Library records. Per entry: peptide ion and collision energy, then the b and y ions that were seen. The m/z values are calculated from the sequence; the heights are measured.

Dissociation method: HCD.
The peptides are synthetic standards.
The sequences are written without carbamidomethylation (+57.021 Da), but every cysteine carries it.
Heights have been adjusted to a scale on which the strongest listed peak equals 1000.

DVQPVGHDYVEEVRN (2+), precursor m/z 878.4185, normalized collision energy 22
(133.061,9) "y1"
(215.103,72) "b2"
(289.162,43) "y2"
(343.161,168) "b3"
(388.230,100) "y3"
(440.214,23) "b4"
(517.273,44) "y4"
(539.282,31) "b5"
(596.304,21) "b6"
(609.281,21) "y10^2"
(646.315,49) "y5"
(707.341,1000) "y12^2"
(733.363,41) "b7"
(745.384,27) "y6"
(771.371,152) "y13^2"
(812.392,153) "b14^2"
(820.905,182) "y14^2"
(848.390,61) "b8"
(908.447,55) "y7"
(1023.474,58) "y8"
(1110.521,18) "b10"
(1160.533,48) "y9"
(1217.555,106) "y10"
(1316.623,21) "y11"
(1368.607,35) "b12"
(1413.676,86) "y12"

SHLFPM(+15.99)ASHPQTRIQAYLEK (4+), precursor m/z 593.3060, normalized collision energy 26
(147.113,139) "y1"
(225.098,685) "b2"
(276.155,41) "y2"
(338.182,330) "b3"
(365.173,37) "b6^2"
(389.239,20) "y3"
(444.208,16) "b8^2"
(449.586,51) "y11^3"
(485.251,110) "b4"
(495.272,43) "y12^3"
(512.737,50) "b9^2"
(582.303,40) "b5"
(629.324,1000) "y16^3"
(661.328,37) "b17^3"
(673.875,374) "y11^2"
(678.347,556) "y17^3"
(699.023,74) "b18^3"
(716.042,297) "y18^3"
(742.037,177) "b19^3"
(785.920,44) "y13^2"
(800.376,22) "b7"
(821.439,60) "y14^2"
(887.408,22) "b8"
(894.957,39) "y15^2"
(943.483,140) "y16^2"

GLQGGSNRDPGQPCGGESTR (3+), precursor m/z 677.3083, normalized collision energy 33
(171.113,149) "b2"
(175.119,29) "y1"
(276.167,6) "y2"
(299.171,87) "b3"
(356.193,39) "b4"
(363.199,47) "y3"
(383.661,24) "y7^2"
(413.214,10) "b5"
(432.187,757) "y8^2"
(491.739,5) "b10^2"
(492.241,18) "y4"
(500.246,8) "b6"
(520.249,35) "b11^2"
(549.263,43) "y5"
(573.254,37) "y11^2"
(584.279,97) "b12^2"
(606.284,236) "y6"
(708.818,19) "y13^2"
(741.331,14) "b15^2"
(765.839,46) "y14^2"
(766.315,212) "y7"
(770.390,16) "b8"
(809.355,65) "y15^2"
(837.866,184) "y16^2"
(863.368,1000) "y8"
(866.377,934) "y17^2"
(885.417,99) "b9"
(930.406,203) "y18^2"
(991.426,13) "y9"
(1039.492,74) "b11"
(1048.448,20) "y10"
(1145.500,111) "y11"
(1167.550,205) "b12"

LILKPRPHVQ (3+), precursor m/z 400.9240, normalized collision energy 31
(147.076,221) "y1"
(227.175,128) "b2"
(246.145,83) "y2"
(340.259,6) "b3"
(361.258,3) "b6^2"
(367.209,111) "y6^2"
(383.204,24) "y3"
(431.256,161) "y7^2"
(478.314,57) "b8^2"
(480.257,56) "y4"
(487.798,130) "y8^2"
(527.848,3) "b9^2"
(544.340,85) "y9^2"
(636.358,14) "y5"
(733.410,1000) "y6"
(861.505,87) "y7"
(955.620,18) "b8"
(974.589,18) "y8"

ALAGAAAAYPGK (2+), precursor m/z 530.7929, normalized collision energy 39
(147.113,277) "y1"
(185.128,460) "b2"
(204.134,172) "y2"
(256.166,52) "b3"
(301.187,1000) "y3"
(313.187,53) "b4"
(464.250,219) "y4"
(535.287,91) "y5"
(606.325,127) "y6"
(677.362,106) "y7"
(748.399,47) "y8"
(805.420,100) "y9"
(876.457,87) "y10"

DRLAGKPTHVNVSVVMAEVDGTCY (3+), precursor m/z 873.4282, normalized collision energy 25
(182.081,254) "y1"
(342.112,1000) "y2"
(615.208,166) "y5"
(644.860,251) "b12^2"
(688.376,226) "b13^2"
(737.910,444) "b14^2"
(787.444,660) "b15^2"
(852.964,363) "b16^2"
(888.483,411) "b17^2"
(953.004,874) "b18^2"
(1002.538,630) "b19^2"
(1060.052,521) "b20^2"
(1088.563,356) "b21^2"
(1139.086,564) "b22^2"

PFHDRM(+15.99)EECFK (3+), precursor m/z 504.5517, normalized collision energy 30
(147.113,240) "y1"
(245.128,170) "b2"
(294.181,121) "y2"
(327.161,15) "b5^2"
(382.187,54) "b3"
(454.212,119) "y3"
(497.214,22) "b4"
(508.220,115) "y7^2"
(529.722,94) "b8^2"
(565.734,201) "y8^2"
(583.254,55) "y4"
(609.737,96) "b9^2"
(634.263,1000) "y9^2"
(707.798,743) "y10^2"
(1130.460,14) "y8"